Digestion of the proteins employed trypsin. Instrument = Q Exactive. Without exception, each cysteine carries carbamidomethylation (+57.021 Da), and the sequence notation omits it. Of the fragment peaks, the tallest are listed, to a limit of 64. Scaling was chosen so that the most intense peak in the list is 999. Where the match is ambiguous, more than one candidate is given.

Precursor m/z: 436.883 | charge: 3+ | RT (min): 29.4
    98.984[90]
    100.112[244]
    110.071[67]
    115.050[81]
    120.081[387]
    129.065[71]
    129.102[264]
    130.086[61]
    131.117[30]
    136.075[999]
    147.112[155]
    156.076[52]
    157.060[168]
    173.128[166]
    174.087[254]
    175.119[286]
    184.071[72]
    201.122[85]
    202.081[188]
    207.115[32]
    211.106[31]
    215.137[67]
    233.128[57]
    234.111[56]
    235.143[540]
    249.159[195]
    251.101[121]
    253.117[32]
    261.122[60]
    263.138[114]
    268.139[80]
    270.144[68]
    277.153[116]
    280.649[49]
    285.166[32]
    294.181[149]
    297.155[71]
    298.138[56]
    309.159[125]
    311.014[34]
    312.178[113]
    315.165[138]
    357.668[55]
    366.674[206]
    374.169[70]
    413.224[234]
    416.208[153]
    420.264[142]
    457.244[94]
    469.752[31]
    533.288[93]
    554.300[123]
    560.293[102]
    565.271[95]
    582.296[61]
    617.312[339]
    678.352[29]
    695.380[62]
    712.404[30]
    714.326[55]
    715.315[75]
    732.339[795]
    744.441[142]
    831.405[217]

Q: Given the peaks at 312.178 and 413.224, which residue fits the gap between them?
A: With a residue mass of 101.048, threonine (T) matches the gap of 101.046.

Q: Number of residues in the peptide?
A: 11 residues long.

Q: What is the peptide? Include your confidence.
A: DSLYVNGFTHR
ID confidence: confident

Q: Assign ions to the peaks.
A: 110.071 -> immonium H, 120.081 -> immonium F, 136.075 -> immonium Y, 175.119 -> y1+, 207.115 -> y3++, 280.649 -> y4++, 298.138 -> b3-H2O+, 309.159 -> y5++, 312.178 -> y2+, 357.668 -> y6-NH3++, 413.224 -> y3+, 560.293 -> y4+, 617.312 -> y5+, 714.326 -> y6-NH3+

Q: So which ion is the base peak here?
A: Ion: immonium Y. m/z: 136.075. Corresponds to the immonium ion of tyrosine.

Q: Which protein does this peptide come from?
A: Mucin-16 (MUC16, Q8WXI7), residues 13900 to 13910.

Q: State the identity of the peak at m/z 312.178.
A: The ion at m/z 312.178 is y2+, corresponding to the last 2 residues (HR), charge 1+.